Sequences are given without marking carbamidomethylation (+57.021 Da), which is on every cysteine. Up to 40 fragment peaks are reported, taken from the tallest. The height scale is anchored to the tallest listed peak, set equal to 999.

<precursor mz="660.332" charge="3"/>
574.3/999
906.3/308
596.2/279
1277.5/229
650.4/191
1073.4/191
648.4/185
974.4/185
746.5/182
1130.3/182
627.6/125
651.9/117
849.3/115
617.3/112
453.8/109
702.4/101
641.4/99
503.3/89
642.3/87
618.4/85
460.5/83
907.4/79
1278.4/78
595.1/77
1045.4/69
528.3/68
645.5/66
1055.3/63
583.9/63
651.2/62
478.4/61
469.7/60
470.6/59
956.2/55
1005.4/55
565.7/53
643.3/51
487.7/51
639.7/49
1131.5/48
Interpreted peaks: 574.3 -> y5, 702.4 -> y6 +K, 849.3 -> y7 +F, 906.3 -> y8 +G, 453.8 -> y8(2+), 1005.4 -> y9 +V, 503.3 -> y9(2+), 746.5 -> y14(2+), 617.3 -> y17(3+) +TTR, 974.4 -> b9, 487.7 -> b9(2+), 1073.4 -> b10 +V, 1130.3 -> b11 +G, 565.7 -> b11(2+), 1277.5 -> b12 +F, 1055.3 -> b10-H2O, 528.3 -> b10-H2O(2+), 907.4 -> y8+i, 1278.4 -> b12+i
Match: ETTRPSNTSVGFKPNMGR
Match probability: 90%
Modified residues: none
Theoretical neutral mass: 1977.9691 Da
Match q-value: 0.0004
Organism: Trichococcus patagoniensis

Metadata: Source organism: Trichococcus patagoniensis. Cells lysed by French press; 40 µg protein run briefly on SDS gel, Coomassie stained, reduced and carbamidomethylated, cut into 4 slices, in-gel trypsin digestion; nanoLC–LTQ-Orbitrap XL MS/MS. Digestion of the proteins employed trypsin. Fragmentation method: CID. MS2 resolution: low (0.5 m/z tolerance).